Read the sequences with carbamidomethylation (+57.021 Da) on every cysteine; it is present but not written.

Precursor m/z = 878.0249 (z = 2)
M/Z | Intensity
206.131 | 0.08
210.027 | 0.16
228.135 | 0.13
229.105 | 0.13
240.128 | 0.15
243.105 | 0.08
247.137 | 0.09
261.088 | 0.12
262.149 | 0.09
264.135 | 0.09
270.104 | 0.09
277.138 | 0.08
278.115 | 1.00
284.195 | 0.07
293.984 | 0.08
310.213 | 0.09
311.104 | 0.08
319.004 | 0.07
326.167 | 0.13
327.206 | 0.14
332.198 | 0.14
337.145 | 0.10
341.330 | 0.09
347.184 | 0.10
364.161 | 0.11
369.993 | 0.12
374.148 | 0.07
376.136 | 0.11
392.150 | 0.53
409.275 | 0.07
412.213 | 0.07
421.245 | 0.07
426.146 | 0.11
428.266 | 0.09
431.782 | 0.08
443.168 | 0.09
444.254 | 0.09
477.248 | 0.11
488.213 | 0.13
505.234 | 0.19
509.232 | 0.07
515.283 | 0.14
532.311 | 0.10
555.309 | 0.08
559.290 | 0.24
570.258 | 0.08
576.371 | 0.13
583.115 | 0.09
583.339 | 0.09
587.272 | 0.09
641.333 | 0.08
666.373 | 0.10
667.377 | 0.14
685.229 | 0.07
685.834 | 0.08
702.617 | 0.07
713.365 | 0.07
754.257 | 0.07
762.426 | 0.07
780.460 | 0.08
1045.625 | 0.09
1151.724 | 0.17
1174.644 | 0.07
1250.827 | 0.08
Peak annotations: 1151.724 [y10]; 576.371 [y10++]; 1250.827 [y11]; 278.115 [b2]; 392.150 [b3]; 505.234 [b4]; 261.088 [b2-NH3]; 374.148 [b3-H2O]; 488.213 [b4-NH3]; 587.272 [b5-NH3]; 364.161 [a3]; 409.275 [internal-IVPV]; 666.373 [internal-PVLNLE]
Peptide: YNNIVPVLNLELLLK
Reliability: fairly confident
Molecular formula: C83H139N19O22; Calculated monoisotopic mass: 1754.0342 Da; Mass error: +0.6 ppm; Intensity explained: 36%; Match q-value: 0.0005; Order taken from the database: Y1-N2, P6-K15

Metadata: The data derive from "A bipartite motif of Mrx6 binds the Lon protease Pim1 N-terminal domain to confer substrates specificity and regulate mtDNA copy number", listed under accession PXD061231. Derived from Saccharomyces cerevisiae. The proteins were cleaved with trypsin. Spectra were acquired on impact II. Processing: isotope clusters collapsed and converted to charge 1; other peaks left as measured.